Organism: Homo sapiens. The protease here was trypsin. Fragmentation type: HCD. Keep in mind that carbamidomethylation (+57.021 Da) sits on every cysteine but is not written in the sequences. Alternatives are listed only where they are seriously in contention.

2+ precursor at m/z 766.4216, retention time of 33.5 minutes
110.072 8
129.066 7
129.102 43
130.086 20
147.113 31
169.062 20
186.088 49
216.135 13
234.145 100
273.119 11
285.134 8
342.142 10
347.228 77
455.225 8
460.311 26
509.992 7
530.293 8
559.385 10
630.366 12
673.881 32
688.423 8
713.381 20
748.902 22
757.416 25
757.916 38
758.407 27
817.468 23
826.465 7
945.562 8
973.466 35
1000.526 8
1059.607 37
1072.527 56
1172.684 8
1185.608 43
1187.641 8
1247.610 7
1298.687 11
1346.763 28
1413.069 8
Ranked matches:
#1 GQSSINKEEVILSK - very strong
Formula: C65H114N18O24
Precursor mass error: +2.2 ppm
Bonds covered: 12 of 13
Protein match: Outer kinetochore KNL1 complex subunit KNL1 (KNL1, Q8NG31)
Protein's organism: Homo sapiens
Measured neutral mass: 1530.829 Da
Ions assigned:
y1-18 129.102
y1-17 130.086
y1 147.113
b2-17 169.062
b2 186.088
y2-18 216.135
y2 234.145
b3 273.119
b4-18 342.142
y3 347.228
b5-18 455.225
y4 460.311
y5 559.385
y11(2+) 630.366
y12(2+) 673.881
y6 688.423
p-18(2+) 757.416
p-17(2+) 757.916
y7 817.468
y8 945.562
b9 973.466
y9 1059.607
b10 1072.527
y10 1172.684
b11 1185.608
b12 1298.687
y12 1346.763